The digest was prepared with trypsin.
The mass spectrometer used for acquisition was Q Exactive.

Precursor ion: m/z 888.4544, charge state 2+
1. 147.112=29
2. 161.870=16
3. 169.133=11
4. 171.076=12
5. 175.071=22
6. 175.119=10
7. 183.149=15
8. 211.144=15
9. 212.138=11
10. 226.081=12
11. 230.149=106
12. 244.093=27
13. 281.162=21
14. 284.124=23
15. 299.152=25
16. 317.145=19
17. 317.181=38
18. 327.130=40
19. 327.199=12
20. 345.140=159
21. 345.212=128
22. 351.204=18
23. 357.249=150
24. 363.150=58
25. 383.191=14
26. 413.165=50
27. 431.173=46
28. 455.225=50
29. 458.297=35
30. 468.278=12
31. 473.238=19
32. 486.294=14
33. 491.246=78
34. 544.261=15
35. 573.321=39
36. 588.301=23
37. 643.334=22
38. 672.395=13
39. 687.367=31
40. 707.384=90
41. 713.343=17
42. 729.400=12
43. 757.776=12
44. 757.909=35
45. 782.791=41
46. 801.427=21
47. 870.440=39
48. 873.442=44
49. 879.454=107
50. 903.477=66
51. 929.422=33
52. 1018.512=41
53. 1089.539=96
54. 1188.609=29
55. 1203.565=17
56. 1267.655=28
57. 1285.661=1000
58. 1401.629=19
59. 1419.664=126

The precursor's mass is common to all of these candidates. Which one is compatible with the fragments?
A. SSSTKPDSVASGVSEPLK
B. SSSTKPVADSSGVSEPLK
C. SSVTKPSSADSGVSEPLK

Candidate B. b and y ions matched in the spectrum: 18 for A, 22 for B and 12 for C.

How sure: firm
Peak identities: 147.11 y(1) | 357.25 y(3) | 486.29 y(4) | 573.32 y(5) | 672.40 y(6) | 903.48 y(9) | 1018.51 y(10) | 1089.54 y(11) | 1188.61 y(12) | 1285.66 y(13) | 643.33 y(13) 2+ | 707.38 y(14) 2+ | 757.91 y(15) 2+ | 801.43 y(16) 2+ | 175.07 b(2) | 363.15 b(4) | 491.25 b(5) | 588.30 b(6) | 687.37 b(7) | 873.44 b(9) | 1203.57 b(13) | 1419.66 b(15) | 468.28 y(4)-H2O | 1267.66 y(13)-H2O | 244.09 b(3)-H2O | 345.14 b(4)-H2O | 473.24 b(5)-H2O | 1401.63 b(15)-H2O | 879.45 parent-H2O 2+ | 183.15 int PL-CO | 211.14 int PL | 212.14 int TK-H2O | 230.15 int TK | 317.18 int STK | 383.19 int PVAD